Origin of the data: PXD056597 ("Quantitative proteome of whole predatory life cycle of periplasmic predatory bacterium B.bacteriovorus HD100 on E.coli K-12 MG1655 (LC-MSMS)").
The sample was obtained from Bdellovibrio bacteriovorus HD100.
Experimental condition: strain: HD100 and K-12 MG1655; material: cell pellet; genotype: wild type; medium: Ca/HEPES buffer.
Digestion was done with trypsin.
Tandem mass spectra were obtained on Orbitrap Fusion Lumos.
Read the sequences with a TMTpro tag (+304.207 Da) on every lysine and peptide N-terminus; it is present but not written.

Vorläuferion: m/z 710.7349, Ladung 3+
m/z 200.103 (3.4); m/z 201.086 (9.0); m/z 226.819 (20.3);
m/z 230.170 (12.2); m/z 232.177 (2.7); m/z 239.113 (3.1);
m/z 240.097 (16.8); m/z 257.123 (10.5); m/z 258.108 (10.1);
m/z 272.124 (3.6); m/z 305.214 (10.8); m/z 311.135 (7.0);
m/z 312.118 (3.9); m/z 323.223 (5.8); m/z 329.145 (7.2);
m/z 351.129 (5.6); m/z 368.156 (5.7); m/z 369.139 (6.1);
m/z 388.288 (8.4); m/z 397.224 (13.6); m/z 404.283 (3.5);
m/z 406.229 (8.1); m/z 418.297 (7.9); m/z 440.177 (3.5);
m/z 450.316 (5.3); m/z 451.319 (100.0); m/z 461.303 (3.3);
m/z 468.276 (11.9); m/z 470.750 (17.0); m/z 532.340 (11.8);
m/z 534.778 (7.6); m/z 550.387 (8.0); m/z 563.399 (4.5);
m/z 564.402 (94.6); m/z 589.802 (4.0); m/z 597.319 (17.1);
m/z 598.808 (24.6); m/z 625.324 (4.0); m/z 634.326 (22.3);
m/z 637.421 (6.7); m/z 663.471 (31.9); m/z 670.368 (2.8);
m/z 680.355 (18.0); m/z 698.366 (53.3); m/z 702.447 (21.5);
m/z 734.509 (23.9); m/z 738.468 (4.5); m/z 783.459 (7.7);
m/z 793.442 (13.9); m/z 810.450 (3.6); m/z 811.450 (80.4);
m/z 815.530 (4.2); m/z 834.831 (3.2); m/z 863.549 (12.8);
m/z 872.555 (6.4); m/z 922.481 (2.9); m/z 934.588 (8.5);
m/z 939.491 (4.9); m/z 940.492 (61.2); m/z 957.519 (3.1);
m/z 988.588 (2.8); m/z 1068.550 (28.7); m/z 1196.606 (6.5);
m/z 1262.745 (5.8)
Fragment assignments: 451.319 [y1 +K]; 564.402 [y2 +I]; 663.471 [y3 +V]; 734.509 [y4 +A]; 863.549 [y5 +E]; 934.588 [y6 +A]; 468.276 [b1 +Y]; 597.319 [b2 +E]; 698.366 [b3 +T]; 811.450 [b4 +I]; 940.492 [b5 +E]; 1068.550 [b6 +Q]; 1196.606 [b7 +Q]; 680.355 [b3-H2O]; 793.442 [b4-H2O]; 922.481 [b5-H2O]; 670.368 [a3]; 783.459 [a4]; 200.103 [int QA]; 201.086 [int AE]; 240.097 [int EQ-H2O]; 257.123 [int QQ]; 258.108 [int EQ]; 272.124 [int AEA]; 311.135 [int QAE-H2O]; 329.145 [int QAE]; 305.214 [intact tag]
Interpretation: YETIEQQAEAVIK
Reliability: 0.99
Next best: -
Modifications: only the fixed ones | Chemical formula: C83[13C]14H158N18[15N]4O30 | Mass error: -1.7 ppm | Bonds covered: 12 of 12 | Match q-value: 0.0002 | Species: Bdellovibrio bacteriovorus | Neutral mass: 2129.183 Da
Another precursor seems to contribute: INLGIGVYKDETGKTPVLTSVK (5+), giving 532.340 [b2]; 550.387 [y2]; 637.421 [y3]; 702.447 [b4]; 738.468 [y4]; 815.530 [b5]; 872.555 [b6]